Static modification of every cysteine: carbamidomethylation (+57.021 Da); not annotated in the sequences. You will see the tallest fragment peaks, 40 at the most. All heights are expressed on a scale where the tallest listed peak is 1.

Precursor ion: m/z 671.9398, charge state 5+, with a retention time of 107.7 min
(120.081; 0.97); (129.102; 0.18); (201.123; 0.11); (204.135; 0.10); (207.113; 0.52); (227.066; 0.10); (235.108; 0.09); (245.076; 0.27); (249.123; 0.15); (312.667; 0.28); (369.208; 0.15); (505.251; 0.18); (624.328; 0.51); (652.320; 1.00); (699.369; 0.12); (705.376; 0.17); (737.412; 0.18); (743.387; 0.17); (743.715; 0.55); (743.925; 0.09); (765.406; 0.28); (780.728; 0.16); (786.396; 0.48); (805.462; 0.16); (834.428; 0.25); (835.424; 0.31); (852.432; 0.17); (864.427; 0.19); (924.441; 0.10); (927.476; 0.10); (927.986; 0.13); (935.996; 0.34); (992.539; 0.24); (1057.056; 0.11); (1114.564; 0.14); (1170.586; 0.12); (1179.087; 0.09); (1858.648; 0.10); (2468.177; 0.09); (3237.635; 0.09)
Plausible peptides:
1. SRGFGFLSFEDEISVERVTQEHFINLNGK | good, 90%
Modified residues: none
Molecular formula: C150H227N41O47
Backbone bonds with an ion: 11 of 28
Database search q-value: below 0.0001
Source protein: Heterogeneous nuclear ribonucleoprotein 27C isoform X1 (LOC113503328, A0A7E5WJW4)
Position in protein: 145-173
Species: Trichoplusia ni
Marked peaks:
120.081,Imm-F
129.102,y1-H2O
201.123,internal LS
204.135,y2
207.113,internal SF-CO
227.066,internal ED-H2O
235.108,internal SF
245.076,internal ED
505.251,b5
624.328,y16+++
652.320,b6
737.412,a7
743.387,y19+++
765.406,b7
786.396,y20+++
805.462,y7
834.428,b8-H2O
835.424,y21+++
852.432,b8
864.427,y22+++
927.476,y16-NH3++
935.996,y16++
992.539,y17++
1057.056,y18++
1114.564,y19++
1170.586,y20-NH3++
1179.087,y20++

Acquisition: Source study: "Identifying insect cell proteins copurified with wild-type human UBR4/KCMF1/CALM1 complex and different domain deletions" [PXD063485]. The sample originates from Trichoplusia ni. Conditions of this sample: strain: High Five cells; material: purified recombinant human UBR4/KCMF1/CALM1 complex with copurified insect proteins; extract: HisTrap affinity and size-exclusion purification. Peptides were produced with trypsin as the protease. Acquisition: HCD on Orbitrap Exploris 480.